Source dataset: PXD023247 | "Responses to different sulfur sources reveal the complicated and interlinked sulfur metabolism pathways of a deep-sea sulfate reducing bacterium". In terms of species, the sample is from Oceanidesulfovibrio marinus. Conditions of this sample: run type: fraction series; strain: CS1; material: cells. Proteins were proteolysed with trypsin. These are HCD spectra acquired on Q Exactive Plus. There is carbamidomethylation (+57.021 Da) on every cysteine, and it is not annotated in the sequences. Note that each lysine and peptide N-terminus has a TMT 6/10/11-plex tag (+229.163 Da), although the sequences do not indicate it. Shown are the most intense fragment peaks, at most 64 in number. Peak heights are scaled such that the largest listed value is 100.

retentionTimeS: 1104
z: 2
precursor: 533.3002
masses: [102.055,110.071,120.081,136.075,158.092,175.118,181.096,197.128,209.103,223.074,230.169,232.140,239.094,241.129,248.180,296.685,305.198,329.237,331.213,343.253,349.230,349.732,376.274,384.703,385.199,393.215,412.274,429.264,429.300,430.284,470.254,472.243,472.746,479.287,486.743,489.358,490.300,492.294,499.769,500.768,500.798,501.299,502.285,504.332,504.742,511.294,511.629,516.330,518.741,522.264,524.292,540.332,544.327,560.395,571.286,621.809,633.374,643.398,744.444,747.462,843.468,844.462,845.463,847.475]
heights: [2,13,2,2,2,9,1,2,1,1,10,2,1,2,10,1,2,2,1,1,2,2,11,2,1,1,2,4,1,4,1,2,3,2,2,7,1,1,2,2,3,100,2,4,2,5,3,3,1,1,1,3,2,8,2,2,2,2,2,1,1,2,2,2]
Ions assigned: y1 = 175.118 | y4 = 522.264 | b2 = 430.284 | b3 = 544.327 | b4 = 643.398 | b5 = 744.444 | y1-NH3 = 158.092 | b2-H2O = 412.274 | a3 = 516.330 | prec-CH4SO²⁺ = 501.299 | prec-H2O²⁺ = 524.292 | tag ion = 230.169
Possible peptides: {"SLNVTM(ox)R": "90%"}
Mods: oxidation on M6 | Formula: C41[13C]4H81N12[15N]O14S | Precursor error: +0.7 ppm | Intensity explained: 50% | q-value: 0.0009 | Neutral mass: 1064.586 Da